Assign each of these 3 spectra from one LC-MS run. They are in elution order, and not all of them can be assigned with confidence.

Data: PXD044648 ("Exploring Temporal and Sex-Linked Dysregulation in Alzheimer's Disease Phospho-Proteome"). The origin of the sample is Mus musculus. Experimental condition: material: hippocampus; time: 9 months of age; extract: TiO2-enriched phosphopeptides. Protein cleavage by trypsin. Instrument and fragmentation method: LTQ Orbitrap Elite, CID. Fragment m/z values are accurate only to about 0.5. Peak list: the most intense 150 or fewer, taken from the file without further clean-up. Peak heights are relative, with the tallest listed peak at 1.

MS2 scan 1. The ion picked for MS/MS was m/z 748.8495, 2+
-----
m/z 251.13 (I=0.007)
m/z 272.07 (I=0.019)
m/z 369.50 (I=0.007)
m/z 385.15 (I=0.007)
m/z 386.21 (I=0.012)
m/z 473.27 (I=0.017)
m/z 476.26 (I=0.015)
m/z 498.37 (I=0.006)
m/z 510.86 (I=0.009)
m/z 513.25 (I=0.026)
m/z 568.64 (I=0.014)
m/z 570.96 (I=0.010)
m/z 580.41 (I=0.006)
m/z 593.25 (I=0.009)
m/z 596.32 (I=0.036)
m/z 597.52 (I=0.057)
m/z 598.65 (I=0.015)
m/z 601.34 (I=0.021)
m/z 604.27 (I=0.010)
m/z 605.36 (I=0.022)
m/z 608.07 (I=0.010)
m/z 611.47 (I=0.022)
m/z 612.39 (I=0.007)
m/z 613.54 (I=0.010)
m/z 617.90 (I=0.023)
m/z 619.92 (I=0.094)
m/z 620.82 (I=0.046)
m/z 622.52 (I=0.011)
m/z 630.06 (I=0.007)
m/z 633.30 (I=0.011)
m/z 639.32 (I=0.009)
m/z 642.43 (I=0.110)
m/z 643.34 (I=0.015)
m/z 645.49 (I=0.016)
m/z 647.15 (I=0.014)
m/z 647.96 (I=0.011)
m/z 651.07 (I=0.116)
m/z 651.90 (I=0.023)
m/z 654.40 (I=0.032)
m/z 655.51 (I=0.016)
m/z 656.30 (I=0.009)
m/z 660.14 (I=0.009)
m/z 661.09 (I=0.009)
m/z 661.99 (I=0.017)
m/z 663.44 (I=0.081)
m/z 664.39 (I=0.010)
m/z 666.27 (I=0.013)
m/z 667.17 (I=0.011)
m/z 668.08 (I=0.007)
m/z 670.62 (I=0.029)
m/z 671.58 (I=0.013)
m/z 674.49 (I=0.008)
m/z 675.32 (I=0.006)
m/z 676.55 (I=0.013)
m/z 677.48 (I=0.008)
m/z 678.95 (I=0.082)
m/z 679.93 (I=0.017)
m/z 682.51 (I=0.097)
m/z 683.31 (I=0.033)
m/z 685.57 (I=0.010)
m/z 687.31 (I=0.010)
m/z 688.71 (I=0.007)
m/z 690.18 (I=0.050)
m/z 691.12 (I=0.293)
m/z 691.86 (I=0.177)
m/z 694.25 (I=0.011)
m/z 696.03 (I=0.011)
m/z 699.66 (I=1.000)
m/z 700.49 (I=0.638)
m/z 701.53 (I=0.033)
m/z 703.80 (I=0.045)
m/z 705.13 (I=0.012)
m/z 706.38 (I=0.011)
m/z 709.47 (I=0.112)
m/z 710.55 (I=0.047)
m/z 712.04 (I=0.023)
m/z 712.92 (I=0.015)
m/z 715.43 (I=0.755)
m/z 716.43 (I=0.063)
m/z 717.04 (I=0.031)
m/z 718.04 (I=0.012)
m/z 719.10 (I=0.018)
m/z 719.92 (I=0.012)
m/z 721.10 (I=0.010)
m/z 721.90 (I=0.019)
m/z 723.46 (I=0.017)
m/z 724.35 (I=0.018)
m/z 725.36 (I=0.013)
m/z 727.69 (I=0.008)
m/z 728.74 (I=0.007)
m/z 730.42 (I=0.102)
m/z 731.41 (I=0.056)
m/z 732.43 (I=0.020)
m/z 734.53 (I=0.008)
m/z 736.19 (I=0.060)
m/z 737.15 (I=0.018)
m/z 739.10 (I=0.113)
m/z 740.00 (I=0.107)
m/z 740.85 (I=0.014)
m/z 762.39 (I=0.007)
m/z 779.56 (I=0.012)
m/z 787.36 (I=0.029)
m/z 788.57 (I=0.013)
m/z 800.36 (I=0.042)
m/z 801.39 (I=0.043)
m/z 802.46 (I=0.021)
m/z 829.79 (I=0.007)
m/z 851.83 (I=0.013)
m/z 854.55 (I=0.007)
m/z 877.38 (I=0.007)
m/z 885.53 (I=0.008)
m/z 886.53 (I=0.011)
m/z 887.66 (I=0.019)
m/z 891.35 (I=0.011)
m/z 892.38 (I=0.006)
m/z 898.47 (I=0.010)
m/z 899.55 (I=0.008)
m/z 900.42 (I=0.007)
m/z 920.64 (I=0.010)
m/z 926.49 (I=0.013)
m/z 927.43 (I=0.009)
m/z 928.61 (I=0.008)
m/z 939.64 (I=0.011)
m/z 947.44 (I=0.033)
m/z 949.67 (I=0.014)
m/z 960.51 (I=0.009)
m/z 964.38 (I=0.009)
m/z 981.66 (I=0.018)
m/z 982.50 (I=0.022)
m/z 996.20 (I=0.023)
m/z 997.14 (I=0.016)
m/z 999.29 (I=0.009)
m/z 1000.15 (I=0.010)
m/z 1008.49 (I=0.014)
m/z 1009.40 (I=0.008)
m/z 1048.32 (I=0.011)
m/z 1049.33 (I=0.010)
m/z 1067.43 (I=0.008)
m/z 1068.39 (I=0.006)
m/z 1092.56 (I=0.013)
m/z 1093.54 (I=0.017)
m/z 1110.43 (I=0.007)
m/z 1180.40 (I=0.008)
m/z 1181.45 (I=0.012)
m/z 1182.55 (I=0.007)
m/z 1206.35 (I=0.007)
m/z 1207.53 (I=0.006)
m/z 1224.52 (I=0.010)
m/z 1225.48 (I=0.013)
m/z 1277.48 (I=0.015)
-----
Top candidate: QS[Phospho]PGHQSPPASPVK
Confidence: 0.30
Runners-up: QSPGHQSPPAS[Phospho]PVK (prob. 0.05)
Fragment assignments for the leading candidate: 601.34 (y12++); 715.43 (b6+); 996.20 (b9+ +SPP); 801.39 (b8-H3PO4+); 699.66 (prec-H3PO4++); 716.43 (b6+ 13C); 997.14 (b9+ 13C)

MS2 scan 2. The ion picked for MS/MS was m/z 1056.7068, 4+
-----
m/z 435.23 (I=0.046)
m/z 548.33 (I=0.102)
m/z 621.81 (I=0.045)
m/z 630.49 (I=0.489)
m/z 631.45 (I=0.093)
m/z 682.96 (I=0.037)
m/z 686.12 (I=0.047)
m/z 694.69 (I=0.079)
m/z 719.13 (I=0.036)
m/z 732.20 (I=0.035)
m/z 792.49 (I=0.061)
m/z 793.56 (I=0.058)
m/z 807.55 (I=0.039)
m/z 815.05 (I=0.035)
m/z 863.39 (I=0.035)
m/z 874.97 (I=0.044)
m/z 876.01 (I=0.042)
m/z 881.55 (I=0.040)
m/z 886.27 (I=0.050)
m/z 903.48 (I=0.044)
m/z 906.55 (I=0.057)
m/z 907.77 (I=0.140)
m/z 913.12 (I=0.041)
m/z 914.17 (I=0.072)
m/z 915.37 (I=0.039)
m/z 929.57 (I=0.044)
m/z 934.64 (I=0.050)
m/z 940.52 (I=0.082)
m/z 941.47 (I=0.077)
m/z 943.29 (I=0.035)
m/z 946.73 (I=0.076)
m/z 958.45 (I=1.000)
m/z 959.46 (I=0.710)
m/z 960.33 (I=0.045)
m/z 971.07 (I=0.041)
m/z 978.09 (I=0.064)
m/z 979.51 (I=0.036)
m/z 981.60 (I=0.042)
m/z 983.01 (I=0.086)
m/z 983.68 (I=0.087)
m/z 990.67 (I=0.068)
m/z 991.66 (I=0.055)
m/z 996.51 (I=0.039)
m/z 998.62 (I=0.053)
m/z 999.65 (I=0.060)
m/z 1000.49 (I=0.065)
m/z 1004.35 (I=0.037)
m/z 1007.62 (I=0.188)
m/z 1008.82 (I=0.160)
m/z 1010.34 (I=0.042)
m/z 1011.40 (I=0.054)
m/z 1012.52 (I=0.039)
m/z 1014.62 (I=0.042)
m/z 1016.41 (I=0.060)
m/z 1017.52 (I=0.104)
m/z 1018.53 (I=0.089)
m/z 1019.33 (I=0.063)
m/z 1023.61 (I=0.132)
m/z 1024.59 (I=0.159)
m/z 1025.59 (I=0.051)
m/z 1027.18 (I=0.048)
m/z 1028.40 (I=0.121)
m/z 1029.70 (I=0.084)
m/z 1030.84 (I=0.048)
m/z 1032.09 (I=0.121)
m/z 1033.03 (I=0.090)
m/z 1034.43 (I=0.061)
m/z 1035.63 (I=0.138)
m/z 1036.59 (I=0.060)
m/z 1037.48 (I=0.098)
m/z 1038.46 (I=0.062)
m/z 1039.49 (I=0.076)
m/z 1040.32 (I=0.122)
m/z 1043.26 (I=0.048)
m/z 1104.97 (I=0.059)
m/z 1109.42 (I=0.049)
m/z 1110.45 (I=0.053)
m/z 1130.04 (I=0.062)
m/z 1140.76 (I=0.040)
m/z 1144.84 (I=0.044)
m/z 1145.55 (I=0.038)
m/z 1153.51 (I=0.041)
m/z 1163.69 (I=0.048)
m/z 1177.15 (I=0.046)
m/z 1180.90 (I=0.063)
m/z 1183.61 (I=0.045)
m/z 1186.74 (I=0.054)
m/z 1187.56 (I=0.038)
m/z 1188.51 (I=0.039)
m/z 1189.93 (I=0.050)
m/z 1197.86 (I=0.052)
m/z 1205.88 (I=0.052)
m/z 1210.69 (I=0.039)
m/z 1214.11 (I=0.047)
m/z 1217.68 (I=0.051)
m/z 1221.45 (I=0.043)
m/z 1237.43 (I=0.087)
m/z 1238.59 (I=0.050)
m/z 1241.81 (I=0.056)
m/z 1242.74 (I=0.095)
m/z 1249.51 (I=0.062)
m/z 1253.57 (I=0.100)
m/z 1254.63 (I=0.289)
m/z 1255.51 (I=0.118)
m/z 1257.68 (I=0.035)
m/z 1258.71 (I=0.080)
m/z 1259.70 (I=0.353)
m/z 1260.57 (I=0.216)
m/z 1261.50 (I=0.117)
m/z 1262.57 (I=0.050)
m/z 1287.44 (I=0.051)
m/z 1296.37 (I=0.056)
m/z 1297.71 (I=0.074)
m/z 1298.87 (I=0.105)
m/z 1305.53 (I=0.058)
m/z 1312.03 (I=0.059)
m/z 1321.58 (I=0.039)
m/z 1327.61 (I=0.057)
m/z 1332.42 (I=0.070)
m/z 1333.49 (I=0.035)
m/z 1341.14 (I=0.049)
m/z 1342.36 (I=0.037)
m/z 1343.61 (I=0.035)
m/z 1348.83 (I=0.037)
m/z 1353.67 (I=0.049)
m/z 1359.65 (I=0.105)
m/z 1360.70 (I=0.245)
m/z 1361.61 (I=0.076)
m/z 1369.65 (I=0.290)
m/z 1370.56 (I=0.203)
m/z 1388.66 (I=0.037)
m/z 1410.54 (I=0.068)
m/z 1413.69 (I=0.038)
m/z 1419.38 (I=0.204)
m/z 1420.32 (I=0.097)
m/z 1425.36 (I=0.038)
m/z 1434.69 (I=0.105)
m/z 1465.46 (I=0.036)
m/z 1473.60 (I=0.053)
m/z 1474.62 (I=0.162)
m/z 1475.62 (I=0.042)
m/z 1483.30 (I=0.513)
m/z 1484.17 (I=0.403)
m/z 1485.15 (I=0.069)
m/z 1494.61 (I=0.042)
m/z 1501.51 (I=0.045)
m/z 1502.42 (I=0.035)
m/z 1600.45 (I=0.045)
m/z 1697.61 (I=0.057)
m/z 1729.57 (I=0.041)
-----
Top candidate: YGTELNQGDMKPPSY[Phospho]DSDEGNETEVQPQQNSQLMWK
Confidence: 0.60
Runners-up: YGTELNQGDMKPPSYDS[Phospho]DEGNETEVQPQQNSQLMWK (prob. 0.15); YGTELNQGDMKPPS[Phospho]YDSDEGNETEVQPQQNSQLMWK (prob. 0.10)
Fragment assignments for the leading candidate: 792.49 (y6+); 906.55 (y7+ +N); 1034.43 (y8+ +Q); 1259.70 (y10+ +PQ); 630.49 (y10++); 863.39 (b8+); 1109.42 (b10+ +DM); 1237.43 (b11+ +K); 1040.32 (b18++); 1254.63 (b22++); 1419.38 (b25++ +TEV); 1483.30 (b26++ +Q); 1017.52 (y8-NH3+); 1360.70 (b24-H2O++); 1369.65 (b24++ or y11-H2O+); 1238.59 (b11+ 13C); 1260.57 (y10+ 13C)

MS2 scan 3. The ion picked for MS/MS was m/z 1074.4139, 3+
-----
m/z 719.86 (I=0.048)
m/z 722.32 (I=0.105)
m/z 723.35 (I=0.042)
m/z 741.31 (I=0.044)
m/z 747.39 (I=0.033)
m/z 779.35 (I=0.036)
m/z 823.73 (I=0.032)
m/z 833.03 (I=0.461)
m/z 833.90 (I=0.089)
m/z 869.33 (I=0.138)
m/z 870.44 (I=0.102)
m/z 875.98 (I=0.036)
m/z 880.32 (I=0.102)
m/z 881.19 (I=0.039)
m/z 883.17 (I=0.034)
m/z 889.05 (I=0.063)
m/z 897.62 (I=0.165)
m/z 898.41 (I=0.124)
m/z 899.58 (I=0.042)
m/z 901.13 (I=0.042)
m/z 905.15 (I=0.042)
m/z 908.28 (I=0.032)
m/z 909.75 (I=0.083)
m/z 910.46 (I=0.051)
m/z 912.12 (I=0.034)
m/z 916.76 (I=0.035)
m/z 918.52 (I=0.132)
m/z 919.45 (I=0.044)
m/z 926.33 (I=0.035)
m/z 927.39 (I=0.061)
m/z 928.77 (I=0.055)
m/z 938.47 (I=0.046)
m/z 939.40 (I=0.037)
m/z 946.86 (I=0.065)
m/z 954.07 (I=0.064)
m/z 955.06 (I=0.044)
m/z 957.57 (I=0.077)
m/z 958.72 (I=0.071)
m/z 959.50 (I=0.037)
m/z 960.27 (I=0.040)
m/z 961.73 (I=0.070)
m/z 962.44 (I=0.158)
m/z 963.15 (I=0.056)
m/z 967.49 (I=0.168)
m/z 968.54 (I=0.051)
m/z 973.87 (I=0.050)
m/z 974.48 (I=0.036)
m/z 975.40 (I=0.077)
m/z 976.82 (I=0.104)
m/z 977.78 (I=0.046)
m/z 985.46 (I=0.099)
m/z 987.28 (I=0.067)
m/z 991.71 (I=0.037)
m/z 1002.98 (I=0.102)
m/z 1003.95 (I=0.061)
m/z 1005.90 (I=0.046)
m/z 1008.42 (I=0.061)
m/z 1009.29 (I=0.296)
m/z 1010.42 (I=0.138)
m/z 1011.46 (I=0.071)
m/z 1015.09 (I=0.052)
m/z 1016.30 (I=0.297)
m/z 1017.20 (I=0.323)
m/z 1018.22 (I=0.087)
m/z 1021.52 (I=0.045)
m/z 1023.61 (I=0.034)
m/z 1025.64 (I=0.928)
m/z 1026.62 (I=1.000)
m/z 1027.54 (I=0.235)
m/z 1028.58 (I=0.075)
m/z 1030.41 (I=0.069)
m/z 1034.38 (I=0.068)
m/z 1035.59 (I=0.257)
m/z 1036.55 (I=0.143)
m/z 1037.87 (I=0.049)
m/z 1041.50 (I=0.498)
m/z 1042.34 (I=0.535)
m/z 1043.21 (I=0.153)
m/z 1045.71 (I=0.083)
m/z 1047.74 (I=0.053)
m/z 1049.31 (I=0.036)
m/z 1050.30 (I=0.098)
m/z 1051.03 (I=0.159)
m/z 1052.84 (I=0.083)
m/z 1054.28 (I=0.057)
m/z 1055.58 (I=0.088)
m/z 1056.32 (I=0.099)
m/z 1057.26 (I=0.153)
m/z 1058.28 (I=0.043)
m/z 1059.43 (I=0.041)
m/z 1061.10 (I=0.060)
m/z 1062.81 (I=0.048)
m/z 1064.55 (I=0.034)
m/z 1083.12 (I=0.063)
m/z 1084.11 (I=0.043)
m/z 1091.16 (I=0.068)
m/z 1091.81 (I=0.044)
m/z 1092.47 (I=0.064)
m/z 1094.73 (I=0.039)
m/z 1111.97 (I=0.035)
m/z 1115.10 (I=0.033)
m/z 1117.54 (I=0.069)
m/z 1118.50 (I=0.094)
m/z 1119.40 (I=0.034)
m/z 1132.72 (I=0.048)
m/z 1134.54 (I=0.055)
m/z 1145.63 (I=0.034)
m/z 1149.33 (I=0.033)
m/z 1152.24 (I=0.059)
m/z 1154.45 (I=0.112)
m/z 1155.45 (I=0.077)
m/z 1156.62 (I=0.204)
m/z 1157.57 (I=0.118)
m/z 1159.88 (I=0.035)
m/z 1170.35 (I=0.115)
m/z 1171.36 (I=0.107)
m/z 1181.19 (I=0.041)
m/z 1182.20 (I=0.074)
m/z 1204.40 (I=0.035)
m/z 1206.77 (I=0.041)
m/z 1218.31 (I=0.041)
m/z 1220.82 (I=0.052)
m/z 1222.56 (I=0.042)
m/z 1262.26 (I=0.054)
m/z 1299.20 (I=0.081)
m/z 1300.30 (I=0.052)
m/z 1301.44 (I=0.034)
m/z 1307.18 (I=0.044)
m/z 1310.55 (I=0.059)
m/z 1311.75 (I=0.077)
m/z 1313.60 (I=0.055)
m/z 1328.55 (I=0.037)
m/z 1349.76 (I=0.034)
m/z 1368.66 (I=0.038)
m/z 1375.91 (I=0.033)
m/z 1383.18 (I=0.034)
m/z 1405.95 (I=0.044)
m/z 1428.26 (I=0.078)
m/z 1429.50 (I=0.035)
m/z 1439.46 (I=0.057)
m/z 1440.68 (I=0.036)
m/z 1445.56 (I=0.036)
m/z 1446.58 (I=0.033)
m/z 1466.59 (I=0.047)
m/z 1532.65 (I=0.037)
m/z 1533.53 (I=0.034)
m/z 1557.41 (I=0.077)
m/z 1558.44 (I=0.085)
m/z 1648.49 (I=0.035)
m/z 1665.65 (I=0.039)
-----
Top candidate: TS[Phospho]ES[Phospho]SEEFLEEEPEQGVIDFEDESGDK
Confidence: 0.20
Runners-up: TSES[Phospho]S[Phospho]EEFLEEEPEQGVIDFEDESGDK (prob. 0.20); TS[Phospho]ESS[Phospho]EEFLEEEPEQGVIDFEDESGDK (prob. 0.20); T[Phospho]SES[Phospho]SEEFLEEEPEQGVIDFEDESGDK (prob. 0.10)
Fragment assignments for the leading candidate: 926.33 (y8+); 1041.50 (y9+ +D); 1154.45 (y10+ +I); 1310.55 (y12+ +GV); 833.03 (y15++ +PEQ); 897.62 (y16++ +E); 1026.62 (y18++ +EE); 1156.62 (y20++ +FL); 1057.26 (b8+); 1170.35 (b9+ +L); 1299.20 (b10+ +E); 1557.41 (b12+ +EE); 1025.64 (b17-H2O++); 1058.28 (b8+ 13C); 1155.45 (y10+ 13C); 1300.30 (b10+ 13C); 1558.44 (b12+ 13C)